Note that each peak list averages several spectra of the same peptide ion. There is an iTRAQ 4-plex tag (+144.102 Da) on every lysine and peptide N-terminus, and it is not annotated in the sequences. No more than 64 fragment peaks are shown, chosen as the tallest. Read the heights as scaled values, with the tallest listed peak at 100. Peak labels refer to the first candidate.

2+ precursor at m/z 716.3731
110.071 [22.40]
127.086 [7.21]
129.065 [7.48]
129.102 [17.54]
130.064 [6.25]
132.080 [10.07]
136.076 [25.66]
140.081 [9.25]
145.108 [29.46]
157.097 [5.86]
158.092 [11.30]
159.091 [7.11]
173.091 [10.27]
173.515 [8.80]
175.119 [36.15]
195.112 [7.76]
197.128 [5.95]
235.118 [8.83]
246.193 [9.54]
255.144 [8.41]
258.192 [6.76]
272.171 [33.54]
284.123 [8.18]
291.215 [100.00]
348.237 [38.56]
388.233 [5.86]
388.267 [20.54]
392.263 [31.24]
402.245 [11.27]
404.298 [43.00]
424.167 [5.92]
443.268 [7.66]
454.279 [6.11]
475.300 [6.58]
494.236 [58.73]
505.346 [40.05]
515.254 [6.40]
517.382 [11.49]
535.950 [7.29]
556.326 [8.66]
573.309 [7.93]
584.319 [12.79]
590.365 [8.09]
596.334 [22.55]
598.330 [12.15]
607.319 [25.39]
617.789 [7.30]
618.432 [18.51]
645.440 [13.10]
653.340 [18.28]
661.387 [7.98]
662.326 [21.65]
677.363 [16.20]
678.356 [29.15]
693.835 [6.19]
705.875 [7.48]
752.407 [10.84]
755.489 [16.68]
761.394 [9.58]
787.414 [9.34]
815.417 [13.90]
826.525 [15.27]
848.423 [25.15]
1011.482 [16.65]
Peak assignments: 175.119 = y1+ +R; 272.171 = y2+ +P; 515.254 = y4+ +NE; 662.326 = y5+ +F; 761.394 = y6+ +V; 848.423 = y7+ +S; 1011.482 = y8+ +Y; 258.192 = b1+ +L; 584.319 = b3+ +YY; 158.092 = y1-NH3+; 255.144 = y2-NH3+; 653.340 = b4-H2O+; 752.407 = b5-H2O+; 556.326 = a3+; 136.076 = immonium Y; 145.108 = tag ion
Likeliest peptide: LYYSVFNEPR (confidence 0.99)
Modifications: only the fixed ones | Calculated mass: 1430.7316 Da

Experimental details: Origin (species): Plasmodium falciparum. Peptide fragmentation: HCD.